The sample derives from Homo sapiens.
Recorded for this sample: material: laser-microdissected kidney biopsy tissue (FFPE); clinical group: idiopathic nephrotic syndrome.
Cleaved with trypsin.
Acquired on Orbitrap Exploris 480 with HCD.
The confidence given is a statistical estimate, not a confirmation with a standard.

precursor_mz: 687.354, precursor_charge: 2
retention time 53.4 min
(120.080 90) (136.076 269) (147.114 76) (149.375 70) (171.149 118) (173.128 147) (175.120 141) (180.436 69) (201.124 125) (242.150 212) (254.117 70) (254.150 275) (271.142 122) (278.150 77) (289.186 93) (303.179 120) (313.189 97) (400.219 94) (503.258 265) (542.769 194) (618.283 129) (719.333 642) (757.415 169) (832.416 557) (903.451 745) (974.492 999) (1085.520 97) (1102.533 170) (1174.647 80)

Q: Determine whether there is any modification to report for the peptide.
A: The answer is no.

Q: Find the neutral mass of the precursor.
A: Evaluating 2 × (m/z − 1.00728) gives 1372.693 Da.

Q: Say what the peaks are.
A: y9 = 974.492; y8 = 903.451; y6 = 719.333; y7 = 832.416; b3-H2O = 254.150; y4 = 503.258; int(LQ) = 242.150; y10-H2O(2+) = 542.769; int(SL-CO) = 173.128; y1 = 175.120; y5 = 618.283; int(SL) = 201.124; int(QAA) = 271.142; y2 = 303.179; int(LQA) = 313.189; y10-NH3 = 1085.520; b4 = 400.219

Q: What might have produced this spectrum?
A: ASLQAAITDAEQR, probability 99%

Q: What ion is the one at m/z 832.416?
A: The ion y7 gives the peak at m/z 832.416; it corresponds to the last 7 residues (ITDAEQR), charge 1+.

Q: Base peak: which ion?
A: That peak, m/z 974.492, is y9: the last 9 residues (AAITDAEQR), charge 1+.

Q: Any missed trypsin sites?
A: No missed sites.